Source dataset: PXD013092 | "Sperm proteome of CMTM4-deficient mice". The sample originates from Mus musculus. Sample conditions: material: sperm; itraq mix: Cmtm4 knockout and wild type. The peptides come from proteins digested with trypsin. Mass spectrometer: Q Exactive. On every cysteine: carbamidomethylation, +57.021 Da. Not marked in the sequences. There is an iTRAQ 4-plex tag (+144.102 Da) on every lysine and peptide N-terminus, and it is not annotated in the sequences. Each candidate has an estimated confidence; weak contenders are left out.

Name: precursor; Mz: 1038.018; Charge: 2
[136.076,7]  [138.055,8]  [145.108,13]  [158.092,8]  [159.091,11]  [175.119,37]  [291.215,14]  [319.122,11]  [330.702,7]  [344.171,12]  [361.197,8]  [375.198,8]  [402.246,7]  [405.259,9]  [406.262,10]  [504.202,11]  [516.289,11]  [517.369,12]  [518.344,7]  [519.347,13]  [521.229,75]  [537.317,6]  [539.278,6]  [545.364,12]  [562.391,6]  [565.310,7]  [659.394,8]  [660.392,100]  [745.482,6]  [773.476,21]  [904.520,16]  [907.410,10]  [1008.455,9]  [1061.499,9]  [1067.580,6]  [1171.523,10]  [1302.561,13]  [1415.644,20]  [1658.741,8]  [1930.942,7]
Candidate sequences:
* KGADIMYTGTLDCWR: 99%
Modified residues: only the fixed ones; Chemical formula: C85[13C]6H143N23[15N]2O26S2; Theoretical neutral mass: 2074.0220 Da; Intensity explained: 74%; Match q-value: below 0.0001; Protein's organism: Mus musculus; Neutral mass: 2074.021 Da; Order not fixed by the main ion series: G2-A3, G9-D12
Peak labels:
[136.076,7] [immonium Y]  [138.055,8] [none]  [145.108,13] [whole tag]  [158.092,8] [y1-NH3]  [159.091,11] [immonium W]  [175.119,37] [y1]  [291.215,14] [none]  [319.122,11] [none]  [330.702,7] [none]  [344.171,12] [y2-NH3]  [361.197,8] [y2]  [375.198,8] [none]  [402.246,7] [none]  [405.259,9] [none]  [406.262,10] [none]  [504.202,11] [y3-NH3]  [516.289,11] [none]  [517.369,12] [a3]  [518.344,7] [none]  [519.347,13] [none]  [521.229,75] [y3]  [537.317,6] [none]  [539.278,6] [none]  [545.364,12] [b3]  [562.391,6] [none]  [565.310,7] [none]  [659.394,8] [none]  [660.392,100] [b4]  [745.482,6] [a5]  [773.476,21] [b5]  [904.520,16] [b6]  [907.410,10] [y7]  [1008.455,9] [y8]  [1061.499,9] [none]  [1067.580,6] [b7]  [1171.523,10] [y9]  [1302.561,13] [y10]  [1415.644,20] [y11]  [1658.741,8] [y14]  [1930.942,7] [none]